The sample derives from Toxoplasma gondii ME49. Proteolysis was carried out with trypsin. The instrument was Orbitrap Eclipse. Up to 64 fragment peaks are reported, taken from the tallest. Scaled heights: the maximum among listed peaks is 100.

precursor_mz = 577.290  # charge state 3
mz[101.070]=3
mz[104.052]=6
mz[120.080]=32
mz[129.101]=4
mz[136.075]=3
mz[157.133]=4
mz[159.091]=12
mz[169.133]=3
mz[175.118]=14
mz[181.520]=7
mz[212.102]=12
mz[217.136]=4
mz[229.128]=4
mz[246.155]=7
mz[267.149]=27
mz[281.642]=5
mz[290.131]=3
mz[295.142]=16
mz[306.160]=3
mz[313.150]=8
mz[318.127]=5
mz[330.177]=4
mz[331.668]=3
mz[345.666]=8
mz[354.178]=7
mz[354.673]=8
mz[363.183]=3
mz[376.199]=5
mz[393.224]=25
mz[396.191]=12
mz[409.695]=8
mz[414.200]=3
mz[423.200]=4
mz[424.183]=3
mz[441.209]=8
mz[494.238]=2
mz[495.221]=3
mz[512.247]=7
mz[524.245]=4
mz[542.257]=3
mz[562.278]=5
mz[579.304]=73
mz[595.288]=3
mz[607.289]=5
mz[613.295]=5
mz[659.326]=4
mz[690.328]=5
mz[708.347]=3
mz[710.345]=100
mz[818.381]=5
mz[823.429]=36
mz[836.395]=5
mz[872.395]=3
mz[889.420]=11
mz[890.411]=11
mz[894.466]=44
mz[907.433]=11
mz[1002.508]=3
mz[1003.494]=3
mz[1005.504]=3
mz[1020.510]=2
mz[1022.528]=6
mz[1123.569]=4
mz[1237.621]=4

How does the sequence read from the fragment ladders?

The precursor sits at m/z 577.290 with charge 3+, so the neutral mass is 1728.848 Da.

Series: y; read from: C-terminus; start: water plus a proton (19.018):
y1 175.118: +156.100 = R
y2 246.155: +71.037 = A
y3 393.224: +147.069 = F
y4 579.304: +186.080 = W
y5 710.345: +131.041 = M
y6 823.429: +113.084 = L/I
y7 894.466: +71.037 = A
y8 1022.528: +128.062 = Q
y9 1123.569: +101.041 = T
y10 1237.621: +114.052 = N
MH+ minus the last y ion: 492.23 = a gap (residues unknown)

The b-ion series, read from the N-terminus, with a start of 1.007 (one proton):
b2 295.142: +294.135 = perhaps F + F
b3 396.191: +101.049 = T
b5 607.289: +211.098 = a gap, perhaps N + P
b6 708.347: +101.058 = T
b7 836.395: +128.048 = Q
b8 907.433: +71.038 = A
b9 1020.510: +113.077 = L/I

Given the precursor mass, the b ion at 396.191 and the y ion at 1237.621 break bonds that are 97.05 apart: P

Putting the steps together: <gap 294.135>TPNTQALMWFAR. This is not a full sequence. Leu and Ile weigh the same, so both are written L.

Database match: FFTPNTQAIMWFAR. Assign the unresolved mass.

FF accounts for the 294.135 gap (calc. 294.137).
Total: 1728.845 Da calculated, 1728.848 Da from the precursor.

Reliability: 0.99
Peak assignments:
Q immonium	101.070
M immonium	104.052
F immonium	120.080
W immonium	159.091
y1	175.118
PN internal	212.102
y2-NH3	229.128
y2	246.155
a2	267.149
y4-NH3++	281.642
MW-CO internal	290.131
b2	295.142
TPN internal	313.150
MW internal	318.127
y3-NH3	376.199
y3	393.224
b3	396.191
TPNT internal	414.200
PNTQ internal	441.209
PNTQA internal	512.247
y4-NH3	562.278
y4	579.304
b5	607.289
y11-NH3++	659.326
b6-H2O	690.328
b6	708.347
y5	710.345
b7-H2O	818.381
y6	823.429
b7	836.395
b8-H2O	889.420
b8-NH3	890.411
y7	894.466
b8	907.433
b9-H2O	1002.508
b9-NH3	1003.494
y8-NH3	1005.504
b9	1020.510
y8	1022.528
y9	1123.569
y10	1237.621